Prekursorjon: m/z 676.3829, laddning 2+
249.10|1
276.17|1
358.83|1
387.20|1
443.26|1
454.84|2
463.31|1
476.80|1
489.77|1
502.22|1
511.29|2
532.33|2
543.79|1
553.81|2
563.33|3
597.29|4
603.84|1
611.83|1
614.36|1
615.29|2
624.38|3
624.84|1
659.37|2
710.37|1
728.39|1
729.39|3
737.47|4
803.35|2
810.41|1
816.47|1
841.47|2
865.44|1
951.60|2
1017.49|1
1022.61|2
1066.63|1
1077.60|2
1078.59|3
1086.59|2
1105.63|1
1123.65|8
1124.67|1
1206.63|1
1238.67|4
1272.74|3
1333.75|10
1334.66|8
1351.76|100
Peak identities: {"y4": 511.29, "y5 +I": 624.38, "y6 +L": 737.47, "y7 +K[+86.0368]": 951.60, "y8 +D": 1066.63, "y9 +G": 1123.65, "y10 +D": 1238.67, "b5": 615.29, "b6 +L": 728.39, "b7 +I": 841.47, "b8++ +H": 489.77, "b9 +V": 1077.60, "y9-H2O": 1105.63, "y9-NH3++": 553.81, "b5-H2O": 597.29, "b6-H2O": 710.37, "precursor": 1351.76, "internal-LIHV": 463.31, "internal-DGDK[+86.0368]": 502.22}
Candidate: LDGDK[+86.0368]LIHVQK - 90%
PTMs: hydroxyisobutyrylation on K5 | Calculated monoisotopic mass: 1350.7507 Da | Error: +0.4 ppm | Explained intensity: 70% | Bonds covered: 9 of 10 | Species: Mus musculus | Observed mass: 1350.751 Da | Order not fixed by the main ion series: Q10-K11

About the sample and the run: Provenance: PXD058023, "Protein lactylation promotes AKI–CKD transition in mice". Source species: Mus musculus. Sample conditions: material: kidney. The protein sample was treated with trypsin for digestion. Instrument used: timsTOF Pro. Fragment peaks have been charge-reduced to 1+ wherever their charge could be determined.